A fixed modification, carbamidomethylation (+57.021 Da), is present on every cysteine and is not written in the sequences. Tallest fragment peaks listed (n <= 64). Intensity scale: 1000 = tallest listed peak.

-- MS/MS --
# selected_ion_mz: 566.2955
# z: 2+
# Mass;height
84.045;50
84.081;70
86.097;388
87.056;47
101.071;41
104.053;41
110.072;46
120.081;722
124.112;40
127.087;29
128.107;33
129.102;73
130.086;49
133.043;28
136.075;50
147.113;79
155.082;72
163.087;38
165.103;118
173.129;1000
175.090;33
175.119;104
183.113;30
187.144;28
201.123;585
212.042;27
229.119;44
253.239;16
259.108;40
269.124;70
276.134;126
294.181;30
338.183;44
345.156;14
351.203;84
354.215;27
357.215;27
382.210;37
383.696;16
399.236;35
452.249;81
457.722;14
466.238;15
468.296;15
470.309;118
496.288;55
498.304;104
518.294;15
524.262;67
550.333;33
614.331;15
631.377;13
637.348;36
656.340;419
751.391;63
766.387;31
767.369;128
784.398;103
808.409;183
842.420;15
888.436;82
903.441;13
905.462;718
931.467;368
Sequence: SIFQGFTGFK (very strong)
Mods: none
Formula: C55H78N12O14
Calculated monoisotopic mass: 1130.5760 Da
Protein match: RanBD1 domain-containing protein (NEMVEDRAFT_v1g237429, A7SQ74)
Residues the ladder does not order: S1-I2, G5-F6
Fragment matches: a2 (173.13), imm F (120.08), b2 (201.12), y6 (656.34), imm L/I (86.10), y8 (931.47), y7-NH3 (767.37), FQ internal (276.13), y7 (784.40), y3 (351.20), y4 (452.25), y1 (147.11), y1-H2O (129.10), imm K-NH3 (84.08), imm Q-NH3 (84.05), y1-NH3 (130.09), imm Q (101.07), y7-H2O (766.39), y2 (294.18), b2-H2O (183.11), y7-H2O++ (383.70), y8++ (466.24), y8-NH3++ (457.72)

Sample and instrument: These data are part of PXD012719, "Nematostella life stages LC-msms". The sample is from Nematostella vectensis. Proteins were digested with trypsin. The mass spectrometer was Q Exactive. Multiply charged fragments may be listed at their singly charged m/z, since the data were charge-deconvoluted.